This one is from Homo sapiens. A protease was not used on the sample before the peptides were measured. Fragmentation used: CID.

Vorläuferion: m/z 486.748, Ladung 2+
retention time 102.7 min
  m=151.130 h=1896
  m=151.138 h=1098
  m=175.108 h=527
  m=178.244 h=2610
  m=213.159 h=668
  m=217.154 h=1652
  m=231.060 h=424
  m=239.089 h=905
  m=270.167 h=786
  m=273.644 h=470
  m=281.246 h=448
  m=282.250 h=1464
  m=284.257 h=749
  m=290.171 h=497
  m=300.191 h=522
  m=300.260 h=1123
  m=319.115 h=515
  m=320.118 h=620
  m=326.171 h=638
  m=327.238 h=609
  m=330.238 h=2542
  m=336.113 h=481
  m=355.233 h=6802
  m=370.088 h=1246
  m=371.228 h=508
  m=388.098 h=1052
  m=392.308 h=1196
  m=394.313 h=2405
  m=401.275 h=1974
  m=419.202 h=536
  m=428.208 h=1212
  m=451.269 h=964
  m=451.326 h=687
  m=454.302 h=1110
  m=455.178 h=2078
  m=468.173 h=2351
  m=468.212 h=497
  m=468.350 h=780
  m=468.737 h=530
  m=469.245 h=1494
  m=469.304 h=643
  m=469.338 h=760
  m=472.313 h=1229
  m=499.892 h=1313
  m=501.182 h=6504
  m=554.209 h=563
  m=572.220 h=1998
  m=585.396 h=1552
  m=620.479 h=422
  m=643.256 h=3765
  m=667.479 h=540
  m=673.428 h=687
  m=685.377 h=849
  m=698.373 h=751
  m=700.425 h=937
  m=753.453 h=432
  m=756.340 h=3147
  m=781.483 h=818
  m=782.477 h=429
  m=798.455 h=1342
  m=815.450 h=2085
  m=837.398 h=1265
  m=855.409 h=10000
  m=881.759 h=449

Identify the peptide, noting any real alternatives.
1. (ac)-DDDIAALVV (near certain)

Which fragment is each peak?
b8 855.409
internal AALV 355.233
b4 501.182
b6 643.256
b7 756.340
y3 330.238
y8 815.450
b5 572.220
y4 401.275
y2 217.154
y6 585.396
b8-H2O 837.398
b3-H2O 370.088
y5 472.313
b3 388.098
y7 700.425
internal LV 213.159
b5-H2O 554.209
internal DD 231.060

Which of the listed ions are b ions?
b3, b4, b5, b6, b7 and b8.

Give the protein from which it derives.
Actin, cytoplasmic 1 (ACTB, P60709), residues 2 to 10.

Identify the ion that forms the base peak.
m/z 855.409 is labelled b8, which refers to the first 8 residues (DDDIAALV), charge 1+.

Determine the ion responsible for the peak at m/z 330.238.
m/z 330.238 is y3: the last 3 residues (LVV), charge 1+.